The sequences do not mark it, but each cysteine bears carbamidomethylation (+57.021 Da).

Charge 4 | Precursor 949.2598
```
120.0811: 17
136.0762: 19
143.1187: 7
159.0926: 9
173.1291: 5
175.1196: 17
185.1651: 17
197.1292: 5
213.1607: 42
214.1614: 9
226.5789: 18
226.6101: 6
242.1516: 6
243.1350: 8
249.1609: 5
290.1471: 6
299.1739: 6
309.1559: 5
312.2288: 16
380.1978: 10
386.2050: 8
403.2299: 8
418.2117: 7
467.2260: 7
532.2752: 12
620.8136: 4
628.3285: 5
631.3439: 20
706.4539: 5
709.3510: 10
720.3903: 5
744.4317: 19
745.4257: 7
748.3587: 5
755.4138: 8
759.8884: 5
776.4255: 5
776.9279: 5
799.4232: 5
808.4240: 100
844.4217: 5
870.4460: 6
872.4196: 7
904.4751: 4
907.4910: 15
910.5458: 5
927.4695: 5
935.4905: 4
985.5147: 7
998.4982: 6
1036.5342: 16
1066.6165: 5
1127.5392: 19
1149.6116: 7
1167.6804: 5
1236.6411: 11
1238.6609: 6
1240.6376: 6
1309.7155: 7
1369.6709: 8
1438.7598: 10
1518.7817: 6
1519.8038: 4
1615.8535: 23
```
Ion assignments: y14++ at 808.4240 | b2 at 213.1607 | y14 at 1615.8535 | y5 at 631.3439 | y6 at 744.4317 | immonium Y at 136.0762 | a2 at 185.1651 | y1 at 175.1196 | immonium F at 120.0811 | b3 at 312.2288 | y8 at 1036.5342 | y7 at 907.4910 | y4 at 532.2752 | y10 at 1236.6411 | b15 at 1438.7598 | b2 M+1 at 214.1614 | y3-NH3 at 386.2050 | int EL at 243.1350 | y3 at 403.2299 | b14 at 1309.7155 | int PPNAS at 467.2260 | y9 at 1149.6116 | int GLQ at 299.1739 | int LQ at 242.1516 | y13 at 1518.7817 | b13 at 1238.6609 | y2 at 290.1471 | b7 at 706.4539 | y13++ at 759.8884 | int PPN at 309.1559 | b9 at 910.5458 | y14-H2O++ at 799.4232 | b11 at 1066.6165 | int VP at 197.1292
Rank 1: VIVPPSLGFGVDGAELESGLQIPPNASLEYIVEIDR
Probability correct: 99%
Close rivals: none
PTMs: none
Molecular formula: C172H273N41O55
Matched intensity: 69%
Backbone bonds with an ion: 20 of 35
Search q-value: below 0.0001

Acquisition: The biological material was derived from Arabidopsis thaliana. The sample: strain: Col-0; genotype: wild type; treatment: 15N metabolic labelling. The sample was digested using trypsin. Measured on Orbitrap Exploris 240 (HCD).